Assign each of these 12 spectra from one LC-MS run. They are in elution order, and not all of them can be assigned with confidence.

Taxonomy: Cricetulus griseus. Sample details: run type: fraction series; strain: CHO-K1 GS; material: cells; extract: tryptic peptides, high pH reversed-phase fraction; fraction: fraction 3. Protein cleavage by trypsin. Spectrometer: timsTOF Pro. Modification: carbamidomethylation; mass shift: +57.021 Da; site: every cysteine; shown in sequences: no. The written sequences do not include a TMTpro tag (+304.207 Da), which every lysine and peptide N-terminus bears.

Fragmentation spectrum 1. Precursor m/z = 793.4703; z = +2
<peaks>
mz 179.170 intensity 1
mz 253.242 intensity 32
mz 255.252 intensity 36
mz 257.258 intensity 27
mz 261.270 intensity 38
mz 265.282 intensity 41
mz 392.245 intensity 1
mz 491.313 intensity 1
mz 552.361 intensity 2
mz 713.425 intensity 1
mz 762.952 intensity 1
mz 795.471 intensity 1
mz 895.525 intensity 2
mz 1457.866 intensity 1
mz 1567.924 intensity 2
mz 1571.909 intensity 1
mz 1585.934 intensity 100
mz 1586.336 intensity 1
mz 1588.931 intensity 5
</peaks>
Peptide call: SVTVGSQATK (more likely than not)
Ion assignments:
392.245: b1
491.313: b2
552.361: y2
895.525: y6
1585.934: parent

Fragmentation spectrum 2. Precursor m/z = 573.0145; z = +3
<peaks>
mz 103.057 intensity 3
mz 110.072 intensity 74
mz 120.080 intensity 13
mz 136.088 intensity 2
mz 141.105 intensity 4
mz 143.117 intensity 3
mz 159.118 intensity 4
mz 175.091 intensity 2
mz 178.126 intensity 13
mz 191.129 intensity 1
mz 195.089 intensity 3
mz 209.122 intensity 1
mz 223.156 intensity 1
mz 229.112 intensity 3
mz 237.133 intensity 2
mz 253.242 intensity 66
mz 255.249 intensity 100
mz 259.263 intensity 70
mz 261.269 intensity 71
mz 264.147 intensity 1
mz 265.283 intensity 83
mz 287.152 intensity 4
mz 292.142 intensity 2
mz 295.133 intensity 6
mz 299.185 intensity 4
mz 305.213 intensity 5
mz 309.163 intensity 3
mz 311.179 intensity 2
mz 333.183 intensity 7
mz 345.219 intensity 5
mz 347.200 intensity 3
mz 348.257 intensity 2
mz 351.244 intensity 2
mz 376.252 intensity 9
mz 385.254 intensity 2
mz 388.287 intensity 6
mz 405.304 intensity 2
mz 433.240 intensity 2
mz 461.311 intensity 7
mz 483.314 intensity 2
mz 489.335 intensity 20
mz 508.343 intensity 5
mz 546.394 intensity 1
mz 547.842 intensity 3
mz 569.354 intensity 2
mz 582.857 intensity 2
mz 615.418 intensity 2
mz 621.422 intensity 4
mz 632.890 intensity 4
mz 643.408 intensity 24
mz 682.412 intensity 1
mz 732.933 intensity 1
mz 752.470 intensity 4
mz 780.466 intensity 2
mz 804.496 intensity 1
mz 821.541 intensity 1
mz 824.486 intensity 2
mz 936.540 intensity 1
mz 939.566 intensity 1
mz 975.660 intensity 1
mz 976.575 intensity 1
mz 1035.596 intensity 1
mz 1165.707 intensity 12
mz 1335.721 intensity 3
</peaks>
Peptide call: ALPGHLKPFE (more likely than not)
Ion assignments:
110.072: imm(H)
120.080: imm(F)
292.142: PGH internal
295.133: y2
305.213: cleaved tag
348.257: a1
376.252: b1
489.335: b2
615.418: a4
643.408: b4
752.470: a5
780.466: b5
824.486: y4

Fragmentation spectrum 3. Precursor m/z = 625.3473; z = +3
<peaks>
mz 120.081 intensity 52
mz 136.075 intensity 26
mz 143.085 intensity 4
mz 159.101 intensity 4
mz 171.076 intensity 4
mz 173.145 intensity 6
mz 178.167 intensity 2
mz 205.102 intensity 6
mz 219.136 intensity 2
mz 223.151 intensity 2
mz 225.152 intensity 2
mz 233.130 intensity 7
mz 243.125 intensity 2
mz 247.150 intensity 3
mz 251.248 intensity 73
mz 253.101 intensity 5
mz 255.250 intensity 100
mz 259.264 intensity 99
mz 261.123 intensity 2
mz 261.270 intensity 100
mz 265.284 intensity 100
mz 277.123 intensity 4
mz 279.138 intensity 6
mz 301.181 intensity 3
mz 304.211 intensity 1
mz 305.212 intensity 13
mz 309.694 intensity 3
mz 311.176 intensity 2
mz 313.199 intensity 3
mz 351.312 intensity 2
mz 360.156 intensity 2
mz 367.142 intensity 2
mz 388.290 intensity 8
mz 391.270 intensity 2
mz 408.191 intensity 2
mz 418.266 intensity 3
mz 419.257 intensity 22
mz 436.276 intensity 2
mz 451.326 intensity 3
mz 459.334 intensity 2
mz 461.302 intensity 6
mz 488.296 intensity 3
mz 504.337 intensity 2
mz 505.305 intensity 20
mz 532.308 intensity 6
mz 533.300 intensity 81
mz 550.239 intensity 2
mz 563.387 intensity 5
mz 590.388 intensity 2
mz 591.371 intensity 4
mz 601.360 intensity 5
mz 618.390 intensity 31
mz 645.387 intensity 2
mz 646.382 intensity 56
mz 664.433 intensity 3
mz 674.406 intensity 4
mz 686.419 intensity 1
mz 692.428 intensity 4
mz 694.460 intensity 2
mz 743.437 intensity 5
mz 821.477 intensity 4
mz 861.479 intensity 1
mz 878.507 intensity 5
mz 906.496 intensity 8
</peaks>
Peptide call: NNIPYFETS[-18.0106]AK (about even); else NNIPYFET[-18.0106]SAK (less likely)
Ion assignments for the first candidate:
120.081: imm(F)
136.075: imm(Y)
305.212: cleaved tag
391.270: a1
408.191: PYF internal
419.257: b1
451.326: y1
505.305: a2
533.300: b2
591.371: y3
618.390: a3
646.382: b3
674.406: y4-H2O
692.428: y4
743.437: b4
821.477: y5
878.507: a5
906.496: b5

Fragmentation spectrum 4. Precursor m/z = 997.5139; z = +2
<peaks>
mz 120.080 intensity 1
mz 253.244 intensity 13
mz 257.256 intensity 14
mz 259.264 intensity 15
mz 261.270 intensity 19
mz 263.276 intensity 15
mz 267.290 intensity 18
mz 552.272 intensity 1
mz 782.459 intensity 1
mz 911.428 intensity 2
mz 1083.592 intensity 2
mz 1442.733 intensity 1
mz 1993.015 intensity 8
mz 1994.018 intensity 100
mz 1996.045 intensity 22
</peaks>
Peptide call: SCPFDGMITETK (highly likely)
Ion assignments:
120.080: imm(F)
552.272: b2
782.459: y4
911.428: b5
1083.592: y7
1442.733: y10

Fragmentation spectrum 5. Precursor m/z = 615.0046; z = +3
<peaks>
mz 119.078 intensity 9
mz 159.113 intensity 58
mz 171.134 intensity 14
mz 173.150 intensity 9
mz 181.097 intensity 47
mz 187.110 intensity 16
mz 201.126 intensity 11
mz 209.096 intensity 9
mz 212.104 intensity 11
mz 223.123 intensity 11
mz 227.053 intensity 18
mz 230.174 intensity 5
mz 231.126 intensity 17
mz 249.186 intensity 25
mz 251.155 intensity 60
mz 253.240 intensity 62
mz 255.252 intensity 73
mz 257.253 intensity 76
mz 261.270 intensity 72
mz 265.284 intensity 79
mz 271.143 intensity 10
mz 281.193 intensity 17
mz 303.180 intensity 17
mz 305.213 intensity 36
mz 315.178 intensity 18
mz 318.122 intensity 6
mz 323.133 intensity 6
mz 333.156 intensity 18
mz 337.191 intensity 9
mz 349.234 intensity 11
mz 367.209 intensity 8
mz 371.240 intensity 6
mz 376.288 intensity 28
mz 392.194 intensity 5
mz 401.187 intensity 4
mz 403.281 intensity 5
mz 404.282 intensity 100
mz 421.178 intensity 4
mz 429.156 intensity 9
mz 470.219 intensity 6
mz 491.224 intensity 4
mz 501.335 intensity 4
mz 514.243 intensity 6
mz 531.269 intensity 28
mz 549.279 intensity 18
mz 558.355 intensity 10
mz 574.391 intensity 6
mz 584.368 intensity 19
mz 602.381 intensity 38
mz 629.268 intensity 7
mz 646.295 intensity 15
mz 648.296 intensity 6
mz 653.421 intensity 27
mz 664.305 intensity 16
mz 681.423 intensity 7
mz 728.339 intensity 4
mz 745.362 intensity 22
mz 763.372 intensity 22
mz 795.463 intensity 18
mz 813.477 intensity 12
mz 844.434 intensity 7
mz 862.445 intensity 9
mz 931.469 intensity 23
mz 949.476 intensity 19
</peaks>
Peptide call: unassigned

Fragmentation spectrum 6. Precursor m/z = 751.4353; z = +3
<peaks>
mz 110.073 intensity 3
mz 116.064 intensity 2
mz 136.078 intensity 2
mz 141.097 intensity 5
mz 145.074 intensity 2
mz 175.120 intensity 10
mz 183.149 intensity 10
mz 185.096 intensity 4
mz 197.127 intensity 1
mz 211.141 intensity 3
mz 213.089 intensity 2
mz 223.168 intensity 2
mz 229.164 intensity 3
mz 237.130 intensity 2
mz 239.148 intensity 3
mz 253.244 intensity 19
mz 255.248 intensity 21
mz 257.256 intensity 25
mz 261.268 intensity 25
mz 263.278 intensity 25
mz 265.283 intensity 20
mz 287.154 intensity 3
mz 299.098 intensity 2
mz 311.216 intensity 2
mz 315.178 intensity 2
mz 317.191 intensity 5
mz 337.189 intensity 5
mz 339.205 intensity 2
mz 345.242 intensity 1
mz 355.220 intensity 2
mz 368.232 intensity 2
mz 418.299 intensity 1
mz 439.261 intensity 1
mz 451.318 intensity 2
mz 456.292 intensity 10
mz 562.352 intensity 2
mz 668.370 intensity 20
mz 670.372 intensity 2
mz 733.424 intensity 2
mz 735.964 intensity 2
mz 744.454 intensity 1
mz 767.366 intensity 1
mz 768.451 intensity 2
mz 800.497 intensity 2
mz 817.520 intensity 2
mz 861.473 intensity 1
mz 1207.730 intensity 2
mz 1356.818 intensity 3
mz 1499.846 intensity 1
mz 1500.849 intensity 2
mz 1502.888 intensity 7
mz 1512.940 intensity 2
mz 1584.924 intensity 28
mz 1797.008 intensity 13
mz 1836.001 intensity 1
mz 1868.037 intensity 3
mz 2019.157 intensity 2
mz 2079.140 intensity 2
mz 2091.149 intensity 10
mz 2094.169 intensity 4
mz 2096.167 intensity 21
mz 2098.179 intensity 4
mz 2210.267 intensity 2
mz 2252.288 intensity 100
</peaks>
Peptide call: IGSVRPLVTELDPDAPIR (highly likely)
Ion assignments:
175.120: y1
368.232: y3-NH3
418.299: b1
439.261: y4-NH3
456.292: y4
562.352: b3
668.370: y6
800.497: b5-NH3
817.520: b5
1356.818: b10
1584.924: b12
1797.008: b14
1868.037: b15
2252.288: parent

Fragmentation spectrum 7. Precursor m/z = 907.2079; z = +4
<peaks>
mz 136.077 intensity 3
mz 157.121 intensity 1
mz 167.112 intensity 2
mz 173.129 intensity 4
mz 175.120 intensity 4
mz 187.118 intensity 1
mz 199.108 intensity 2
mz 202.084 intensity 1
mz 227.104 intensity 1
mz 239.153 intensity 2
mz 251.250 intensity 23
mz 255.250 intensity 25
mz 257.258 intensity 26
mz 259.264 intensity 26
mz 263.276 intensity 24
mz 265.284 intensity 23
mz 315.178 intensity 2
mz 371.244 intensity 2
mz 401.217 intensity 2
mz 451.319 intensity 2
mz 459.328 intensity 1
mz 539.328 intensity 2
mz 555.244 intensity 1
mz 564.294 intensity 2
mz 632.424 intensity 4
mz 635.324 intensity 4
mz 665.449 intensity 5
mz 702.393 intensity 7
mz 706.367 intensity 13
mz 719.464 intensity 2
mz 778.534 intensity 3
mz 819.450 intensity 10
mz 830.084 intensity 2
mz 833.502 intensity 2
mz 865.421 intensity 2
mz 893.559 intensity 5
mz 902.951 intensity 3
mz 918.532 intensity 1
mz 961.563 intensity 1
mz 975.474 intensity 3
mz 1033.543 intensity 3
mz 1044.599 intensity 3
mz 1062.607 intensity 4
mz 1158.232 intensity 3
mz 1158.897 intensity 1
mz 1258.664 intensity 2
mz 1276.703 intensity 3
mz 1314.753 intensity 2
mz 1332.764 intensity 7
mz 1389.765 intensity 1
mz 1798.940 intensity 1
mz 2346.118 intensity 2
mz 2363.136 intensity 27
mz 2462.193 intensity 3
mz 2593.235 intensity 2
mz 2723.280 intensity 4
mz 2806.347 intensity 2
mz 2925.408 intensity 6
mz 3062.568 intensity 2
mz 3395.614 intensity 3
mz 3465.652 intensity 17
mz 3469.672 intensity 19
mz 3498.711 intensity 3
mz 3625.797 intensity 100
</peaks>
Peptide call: SGDAAIVDMVPGKPMCVESFSDYPPLGR with a sodium ion in place of a proton (+21.982 Da) (unlocalised) (about even)
Ion assignments:
136.077: imm(Y)
175.120: y1
539.328: y5
564.294: b3
635.324: b4
702.393: y6
706.367: b5
819.450: b6
902.951: parent-NH3++++
918.532: b7
1033.543: b8
2346.118: y18-NH3
2363.136: y18
2462.193: y19
2593.235: y20
3625.797: parent

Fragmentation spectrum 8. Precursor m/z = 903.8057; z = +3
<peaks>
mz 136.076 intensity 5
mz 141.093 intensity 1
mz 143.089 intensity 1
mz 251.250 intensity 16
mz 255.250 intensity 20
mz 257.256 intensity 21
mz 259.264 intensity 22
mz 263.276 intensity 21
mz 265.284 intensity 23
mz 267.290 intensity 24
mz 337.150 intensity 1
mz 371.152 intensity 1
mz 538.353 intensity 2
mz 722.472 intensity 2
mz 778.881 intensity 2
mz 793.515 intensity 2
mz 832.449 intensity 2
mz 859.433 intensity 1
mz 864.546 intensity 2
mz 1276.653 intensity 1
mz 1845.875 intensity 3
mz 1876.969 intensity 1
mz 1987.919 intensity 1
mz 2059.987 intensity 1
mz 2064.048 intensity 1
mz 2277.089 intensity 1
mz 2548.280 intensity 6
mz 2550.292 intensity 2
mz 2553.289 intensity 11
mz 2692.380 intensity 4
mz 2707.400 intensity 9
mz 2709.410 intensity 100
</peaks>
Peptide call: NINADEAAAMGAVYQAAALSK and a sodium ion in place of a proton (+21.982 Da), position not fixed by the fragments (about even)
Ion assignments:
136.076: imm(Y)
538.353: y2
722.472: y4
793.515: y5
832.449: b5
864.546: y6
1845.875: b15
2064.048: y18
2709.410: parent

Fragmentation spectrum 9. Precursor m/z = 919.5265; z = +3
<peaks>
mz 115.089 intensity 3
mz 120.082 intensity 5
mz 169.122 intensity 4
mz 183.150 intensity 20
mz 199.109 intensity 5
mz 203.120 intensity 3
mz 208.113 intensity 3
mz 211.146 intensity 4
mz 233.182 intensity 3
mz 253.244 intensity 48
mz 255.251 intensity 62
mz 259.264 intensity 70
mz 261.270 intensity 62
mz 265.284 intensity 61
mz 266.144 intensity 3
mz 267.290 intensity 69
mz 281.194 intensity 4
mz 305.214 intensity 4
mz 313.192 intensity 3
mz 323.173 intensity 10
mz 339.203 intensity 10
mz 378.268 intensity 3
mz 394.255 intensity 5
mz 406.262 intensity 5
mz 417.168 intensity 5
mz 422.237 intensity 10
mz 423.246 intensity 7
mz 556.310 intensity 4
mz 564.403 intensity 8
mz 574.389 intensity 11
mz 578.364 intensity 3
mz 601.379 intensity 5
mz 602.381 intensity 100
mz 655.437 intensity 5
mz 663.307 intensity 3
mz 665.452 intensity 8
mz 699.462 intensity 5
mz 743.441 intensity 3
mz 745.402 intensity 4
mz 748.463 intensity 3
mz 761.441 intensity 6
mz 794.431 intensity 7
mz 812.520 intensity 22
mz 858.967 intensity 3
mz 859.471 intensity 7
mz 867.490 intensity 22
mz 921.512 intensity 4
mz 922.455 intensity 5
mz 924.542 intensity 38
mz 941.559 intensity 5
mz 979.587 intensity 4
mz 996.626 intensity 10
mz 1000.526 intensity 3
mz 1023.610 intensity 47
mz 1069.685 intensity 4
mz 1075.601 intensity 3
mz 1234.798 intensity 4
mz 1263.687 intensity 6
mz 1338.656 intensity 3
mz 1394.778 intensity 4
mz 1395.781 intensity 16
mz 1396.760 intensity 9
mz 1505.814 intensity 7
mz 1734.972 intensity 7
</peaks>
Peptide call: TPVPPAGVPLQPEDLEFTKL (highly likely)
Ion assignments:
120.082: imm(F)
305.214: cleaved tag
323.173: PPAG internal
339.203: PLQ internal
378.268: a1
406.262: b1
422.237: PPAGV internal
564.403: y2
574.389: a3
602.381: b3
665.452: y3
812.520: y4
858.967: y12-NH3++
867.490: y12++
924.542: b7
941.559: y5
1023.610: b8
1395.781: y9
1505.814: y10-H2O

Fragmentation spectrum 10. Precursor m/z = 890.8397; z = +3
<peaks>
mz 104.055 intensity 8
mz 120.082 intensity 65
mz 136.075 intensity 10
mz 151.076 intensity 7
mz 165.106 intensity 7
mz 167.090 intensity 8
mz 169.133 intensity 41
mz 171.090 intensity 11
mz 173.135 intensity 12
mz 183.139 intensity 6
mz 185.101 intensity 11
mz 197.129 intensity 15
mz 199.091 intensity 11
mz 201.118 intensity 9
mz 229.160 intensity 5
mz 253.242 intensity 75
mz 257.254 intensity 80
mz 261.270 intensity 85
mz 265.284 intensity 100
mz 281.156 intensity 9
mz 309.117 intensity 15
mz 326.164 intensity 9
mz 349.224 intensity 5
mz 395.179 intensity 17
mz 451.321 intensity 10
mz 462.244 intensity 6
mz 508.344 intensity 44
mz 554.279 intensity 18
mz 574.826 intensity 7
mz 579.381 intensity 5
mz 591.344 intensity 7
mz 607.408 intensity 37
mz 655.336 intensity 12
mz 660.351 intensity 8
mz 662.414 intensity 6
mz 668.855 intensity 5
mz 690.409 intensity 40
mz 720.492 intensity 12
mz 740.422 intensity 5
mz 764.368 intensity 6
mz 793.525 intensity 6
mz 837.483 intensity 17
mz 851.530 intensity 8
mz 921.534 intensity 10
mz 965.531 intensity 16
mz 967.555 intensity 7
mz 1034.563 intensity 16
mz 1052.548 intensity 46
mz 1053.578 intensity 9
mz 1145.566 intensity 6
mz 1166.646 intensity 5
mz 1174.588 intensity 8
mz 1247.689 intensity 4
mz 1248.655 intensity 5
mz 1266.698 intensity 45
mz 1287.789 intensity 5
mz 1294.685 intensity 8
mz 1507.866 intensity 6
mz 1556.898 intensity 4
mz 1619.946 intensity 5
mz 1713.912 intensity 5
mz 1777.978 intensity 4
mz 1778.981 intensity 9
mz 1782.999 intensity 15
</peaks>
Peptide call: TAGGVFQSITPVEIDMIVGK (almost certain)
Ion assignments:
104.055: imm(M)
120.082: imm(F)
451.321: y1
508.344: y2
554.279: PVEID internal
591.344: b4
607.408: y3
662.414: a5
690.409: b5
720.492: y4
837.483: b6
851.530: y5
965.531: b7
1034.563: b8-H2O
1266.698: b10

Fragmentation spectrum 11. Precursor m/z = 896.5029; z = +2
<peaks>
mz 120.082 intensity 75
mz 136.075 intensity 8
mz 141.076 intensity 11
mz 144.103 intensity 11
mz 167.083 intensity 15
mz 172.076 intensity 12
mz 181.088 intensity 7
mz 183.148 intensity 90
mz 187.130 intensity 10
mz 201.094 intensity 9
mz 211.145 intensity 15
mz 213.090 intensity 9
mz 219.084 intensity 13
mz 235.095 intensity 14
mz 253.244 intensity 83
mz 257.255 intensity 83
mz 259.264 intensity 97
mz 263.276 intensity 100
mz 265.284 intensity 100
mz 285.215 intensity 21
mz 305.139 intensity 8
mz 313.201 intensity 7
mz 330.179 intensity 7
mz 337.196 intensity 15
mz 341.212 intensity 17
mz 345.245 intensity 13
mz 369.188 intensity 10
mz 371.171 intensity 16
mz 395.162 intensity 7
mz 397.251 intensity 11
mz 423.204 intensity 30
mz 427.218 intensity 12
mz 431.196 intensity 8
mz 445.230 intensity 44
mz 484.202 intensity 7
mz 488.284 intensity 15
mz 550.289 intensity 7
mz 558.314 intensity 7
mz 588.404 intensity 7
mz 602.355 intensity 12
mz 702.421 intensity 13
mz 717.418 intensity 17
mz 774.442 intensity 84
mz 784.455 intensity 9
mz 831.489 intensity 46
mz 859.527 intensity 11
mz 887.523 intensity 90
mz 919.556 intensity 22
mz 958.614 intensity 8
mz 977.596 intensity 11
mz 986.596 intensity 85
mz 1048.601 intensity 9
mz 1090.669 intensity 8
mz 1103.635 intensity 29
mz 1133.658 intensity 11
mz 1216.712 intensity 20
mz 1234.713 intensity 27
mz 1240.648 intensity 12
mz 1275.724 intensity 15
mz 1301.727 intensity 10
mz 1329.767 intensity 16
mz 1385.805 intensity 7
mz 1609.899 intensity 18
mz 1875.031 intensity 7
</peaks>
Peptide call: LNGQGLVFTLPLTD (highly likely)
Ion assignments:
120.082: imm(F)
235.095: y2
427.218: y4-H2O
445.230: y4
558.314: y5
717.418: b4
774.442: b5
859.527: a6
887.523: b6
986.596: b7
1133.658: b8
1216.712: b9-H2O
1234.713: b9

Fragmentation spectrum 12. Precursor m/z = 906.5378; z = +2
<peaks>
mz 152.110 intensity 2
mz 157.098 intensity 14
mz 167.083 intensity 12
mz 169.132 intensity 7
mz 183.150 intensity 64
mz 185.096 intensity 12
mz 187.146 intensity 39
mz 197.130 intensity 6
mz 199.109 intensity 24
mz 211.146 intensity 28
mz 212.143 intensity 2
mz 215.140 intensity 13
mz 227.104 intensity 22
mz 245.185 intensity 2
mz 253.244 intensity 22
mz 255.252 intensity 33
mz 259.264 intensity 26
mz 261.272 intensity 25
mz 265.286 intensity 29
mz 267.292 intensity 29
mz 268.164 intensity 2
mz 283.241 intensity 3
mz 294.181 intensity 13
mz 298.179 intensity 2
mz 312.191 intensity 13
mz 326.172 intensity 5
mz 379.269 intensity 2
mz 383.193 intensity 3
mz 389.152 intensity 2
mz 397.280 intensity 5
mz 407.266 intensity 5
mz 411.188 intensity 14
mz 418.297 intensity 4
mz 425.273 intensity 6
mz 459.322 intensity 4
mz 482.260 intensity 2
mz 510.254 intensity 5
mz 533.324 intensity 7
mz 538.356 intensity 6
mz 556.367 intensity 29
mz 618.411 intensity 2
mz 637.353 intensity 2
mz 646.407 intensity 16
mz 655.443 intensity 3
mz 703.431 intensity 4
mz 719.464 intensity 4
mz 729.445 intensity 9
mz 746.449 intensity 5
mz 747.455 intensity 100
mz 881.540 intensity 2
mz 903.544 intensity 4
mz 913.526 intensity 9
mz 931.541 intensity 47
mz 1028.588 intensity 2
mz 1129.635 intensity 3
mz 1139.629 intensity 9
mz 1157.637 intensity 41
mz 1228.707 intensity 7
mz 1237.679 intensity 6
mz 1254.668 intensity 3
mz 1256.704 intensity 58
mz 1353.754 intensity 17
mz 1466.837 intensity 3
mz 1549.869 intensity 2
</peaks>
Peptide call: LDLTPSPEVPLTIL (almost certain)
Ion assignments:
169.132: VP-CO internal
197.130: VP internal
199.109: TP internal
215.140: LT internal
227.104: PE internal
245.185: y2
294.181: LTP-H2O internal
312.191: LTP internal
326.172: PEV internal
383.193: TPSP internal
411.188: PSPE internal
418.297: b1
425.273: PLTI internal
510.254: PSPEV internal
533.324: b2
538.356: y5-H2O
556.367: y5
618.411: a3
637.353: PEVPLT internal
646.407: b3
655.443: y6
719.464: a4
729.445: b4-H2O
747.455: b4
881.540: y8
903.544: a6
913.526: b6-H2O
931.541: b6
1028.588: b7
1129.635: a8
1139.629: b8-H2O
1157.637: b8
1228.707: a9
1256.704: b9
1353.754: b10
1466.837: b11
1549.869: b12-H2O